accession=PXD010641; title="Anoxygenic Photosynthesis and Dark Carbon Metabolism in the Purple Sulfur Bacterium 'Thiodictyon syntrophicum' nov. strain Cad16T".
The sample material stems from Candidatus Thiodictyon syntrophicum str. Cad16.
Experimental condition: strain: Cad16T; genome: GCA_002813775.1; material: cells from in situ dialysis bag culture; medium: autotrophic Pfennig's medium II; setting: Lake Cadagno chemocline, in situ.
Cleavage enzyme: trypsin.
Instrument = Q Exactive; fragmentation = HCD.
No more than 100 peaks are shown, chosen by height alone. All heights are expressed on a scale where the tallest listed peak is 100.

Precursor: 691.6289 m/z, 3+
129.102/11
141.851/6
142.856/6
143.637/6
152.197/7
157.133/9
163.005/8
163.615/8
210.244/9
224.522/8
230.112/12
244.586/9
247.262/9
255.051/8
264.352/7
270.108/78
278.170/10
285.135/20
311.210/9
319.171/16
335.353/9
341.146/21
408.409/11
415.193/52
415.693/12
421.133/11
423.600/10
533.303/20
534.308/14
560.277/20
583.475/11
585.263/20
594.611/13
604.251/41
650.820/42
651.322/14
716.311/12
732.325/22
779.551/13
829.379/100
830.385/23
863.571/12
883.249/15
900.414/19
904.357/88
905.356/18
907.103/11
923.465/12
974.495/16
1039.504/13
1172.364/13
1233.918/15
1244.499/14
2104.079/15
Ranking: {"HFFGDQGDPGDAPGDAEQGR": "90%"}
PTMs: none | Formula: C87H121N27O33 | Monoisotopic mass: 2071.8620 Da | Precursor mass error: +1.4 ppm | Share of listed intensity explained: 54% | Bond coverage: 7 of 19 | Neutral mass: 2071.865 Da | Stretches of unproven order: H1-F2, F3-D5, Q6-D8, P9-D11, G14-D15, A16-R20
Identified fragments:
| m/z | ion |
|---|---|
| 270.108 | internal GDP |
| 285.135 | b(2) |
| 341.146 | internal PGDA |
| 415.193 | y(8)^2 |
| 415.693 | y(8)^2 13C |
| 560.277 | y(5) |
| 585.263 | y(12)^2 |
| 604.251 | b(5) |
| 732.325 | y(7) |
| 829.379 | y(8) |
| 830.385 | y(8) 13C |
| 900.414 | y(9) |
| 904.357 | b(8) |
| 905.356 | b(8) 13C |
| 1244.499 | b(12) |